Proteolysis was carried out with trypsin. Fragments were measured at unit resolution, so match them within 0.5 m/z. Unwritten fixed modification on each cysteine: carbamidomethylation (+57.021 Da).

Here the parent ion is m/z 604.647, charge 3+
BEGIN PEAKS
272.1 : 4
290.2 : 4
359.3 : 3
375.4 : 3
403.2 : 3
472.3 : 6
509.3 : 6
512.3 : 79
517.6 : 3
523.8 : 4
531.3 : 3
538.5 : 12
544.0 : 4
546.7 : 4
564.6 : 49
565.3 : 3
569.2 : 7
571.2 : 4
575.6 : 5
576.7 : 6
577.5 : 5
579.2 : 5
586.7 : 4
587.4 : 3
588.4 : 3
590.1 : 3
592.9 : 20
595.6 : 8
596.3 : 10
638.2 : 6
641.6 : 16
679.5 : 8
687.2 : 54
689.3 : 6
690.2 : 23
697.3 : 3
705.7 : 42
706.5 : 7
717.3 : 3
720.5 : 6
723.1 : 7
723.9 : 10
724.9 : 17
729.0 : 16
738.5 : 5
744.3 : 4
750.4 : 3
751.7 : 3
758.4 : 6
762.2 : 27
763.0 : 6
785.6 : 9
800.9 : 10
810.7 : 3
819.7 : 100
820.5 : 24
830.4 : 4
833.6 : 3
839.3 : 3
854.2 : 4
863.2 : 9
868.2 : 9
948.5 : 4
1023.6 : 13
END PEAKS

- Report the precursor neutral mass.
  By the relation M = (m/z − 1.00728) × 3, M is 1810.919 Da.

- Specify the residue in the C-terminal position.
  K, that is, lysine.

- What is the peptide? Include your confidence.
  SSDLQEFAALLQPHQK
Estimated probability: 0.99

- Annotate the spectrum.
  509.3	y4
750.4	y6
641.6	y11²⁺
705.7	y12²⁺
762.2	y13²⁺
819.7	y14²⁺
863.2	y15²⁺
290.2	b3
403.2	b4
531.3	b5
833.6	b15²⁺
272.1	b3-H2O

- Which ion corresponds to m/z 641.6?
  The peak at m/z 641.6 is the ion y11²⁺, which here means the last 11 residues (EFAALLQPHQK), charge 2+.